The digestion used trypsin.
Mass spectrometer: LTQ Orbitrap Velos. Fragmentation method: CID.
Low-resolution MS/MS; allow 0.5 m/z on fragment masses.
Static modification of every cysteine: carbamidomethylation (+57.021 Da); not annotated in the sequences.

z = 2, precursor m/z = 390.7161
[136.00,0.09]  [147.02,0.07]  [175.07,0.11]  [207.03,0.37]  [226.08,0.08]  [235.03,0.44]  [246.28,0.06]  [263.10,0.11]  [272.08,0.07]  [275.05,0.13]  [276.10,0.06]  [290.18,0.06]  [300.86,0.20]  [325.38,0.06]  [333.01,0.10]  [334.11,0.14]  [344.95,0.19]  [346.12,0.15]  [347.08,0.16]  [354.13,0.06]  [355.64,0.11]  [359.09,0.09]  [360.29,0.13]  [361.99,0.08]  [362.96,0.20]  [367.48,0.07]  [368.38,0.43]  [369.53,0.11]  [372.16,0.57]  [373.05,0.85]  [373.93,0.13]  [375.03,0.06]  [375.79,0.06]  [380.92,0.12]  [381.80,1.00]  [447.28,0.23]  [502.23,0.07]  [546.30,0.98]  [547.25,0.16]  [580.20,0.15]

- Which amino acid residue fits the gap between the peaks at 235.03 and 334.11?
  Observed difference: 99.08. Matching residue: valine (V). Residue mass: 99.07.

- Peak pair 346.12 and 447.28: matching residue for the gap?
  Measured gap 101.16 versus residue mass 101.05: a match to threonine (T).

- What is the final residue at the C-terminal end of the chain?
  K (lysine).

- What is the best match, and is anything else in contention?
  AYVTAGAK
Assignment confidence: 99%

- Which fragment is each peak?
  381.80,precursor-H2O^2
546.30,y6
235.03,b2
207.03,a2
447.28,y5
547.25,y6 13C
346.12,y4
334.11,b3
275.05,y3
136.00,Imm-Y
147.02,y1

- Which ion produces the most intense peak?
  Peak m/z 381.80 -> precursor-H2O^2: the whole peptide after loss of water.

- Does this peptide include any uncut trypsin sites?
  Count: 0.